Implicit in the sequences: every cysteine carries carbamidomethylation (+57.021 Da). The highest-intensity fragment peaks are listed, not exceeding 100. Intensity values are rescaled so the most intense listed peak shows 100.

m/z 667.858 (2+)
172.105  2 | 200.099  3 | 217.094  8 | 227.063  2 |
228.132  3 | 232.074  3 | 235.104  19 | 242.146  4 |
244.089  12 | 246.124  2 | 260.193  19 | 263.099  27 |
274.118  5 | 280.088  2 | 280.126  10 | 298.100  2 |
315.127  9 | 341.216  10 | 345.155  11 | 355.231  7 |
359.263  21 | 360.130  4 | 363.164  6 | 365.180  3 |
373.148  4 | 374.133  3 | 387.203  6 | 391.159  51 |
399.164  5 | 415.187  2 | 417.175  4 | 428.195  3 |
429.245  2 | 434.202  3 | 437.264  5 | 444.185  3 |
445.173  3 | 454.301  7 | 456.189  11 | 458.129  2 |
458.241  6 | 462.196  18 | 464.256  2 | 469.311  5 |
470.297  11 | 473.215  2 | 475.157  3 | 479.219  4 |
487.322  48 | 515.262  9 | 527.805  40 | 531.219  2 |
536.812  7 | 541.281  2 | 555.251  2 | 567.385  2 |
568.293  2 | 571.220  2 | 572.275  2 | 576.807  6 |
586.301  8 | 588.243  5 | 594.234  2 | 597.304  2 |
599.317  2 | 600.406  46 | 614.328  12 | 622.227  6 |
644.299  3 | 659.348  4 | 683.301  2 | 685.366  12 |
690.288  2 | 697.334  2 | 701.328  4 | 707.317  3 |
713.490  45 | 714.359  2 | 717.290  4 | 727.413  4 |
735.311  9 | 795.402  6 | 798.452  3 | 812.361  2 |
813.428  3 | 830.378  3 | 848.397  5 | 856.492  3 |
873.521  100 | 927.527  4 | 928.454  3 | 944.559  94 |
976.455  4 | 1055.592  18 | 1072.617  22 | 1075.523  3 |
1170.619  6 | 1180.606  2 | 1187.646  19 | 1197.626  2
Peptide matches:
1) FDQACLIQVIK, 99%
PTMs: only the fixed ones | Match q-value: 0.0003 | Measured neutral mass: 1333.701 Da | Residues whose order the peaks leave open: I10-K11
What each peak is: 260.19 = y2, 359.26 = y3, 487.32 = y4, 600.41 = y5, 713.49 = y6, 873.52 = y7, 437.26 = y7²⁺, 944.56 = y8, 1072.62 = y9, 536.81 = y9²⁺, 1187.65 = y10, 263.10 = b2, 391.16 = b3, 462.20 = b4, 622.23 = b5, 735.31 = b6, 848.40 = b7, 976.46 = b8, 1075.52 = b9, 469.31 = y4-H2O, 470.30 = y4-NH3, 856.49 = y7-NH3, 927.53 = y8-NH3, 1055.59 = y9-NH3, 373.15 = b3-H2O, 374.13 = b3-NH3, 444.19 = b4-H2O, 445.17 = b4-NH3, 830.38 = b7-H2O, 235.10 = a2, 363.16 = a3, 434.20 = a4, 594.23 = a5, 707.32 = a6, 659.35 = parent-NH3²⁺, 228.13 = QV internal, 232.07 = AC internal, 315.13 = DQA internal, 341.22 = IQV internal, 355.23 = LIQ internal, 360.13 = QAC internal, 387.20 = CLI internal, 454.30 = LIQV internal, 458.24 = ACLI internal, 473.22 = QACL internal, 475.16 = DQAC internal, 515.26 = CLIQ internal

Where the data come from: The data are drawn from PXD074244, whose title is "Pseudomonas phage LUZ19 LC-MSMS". The analysed material came from Pseudomonas phage LUZ19. Digested with trypsin. MS used: impact II.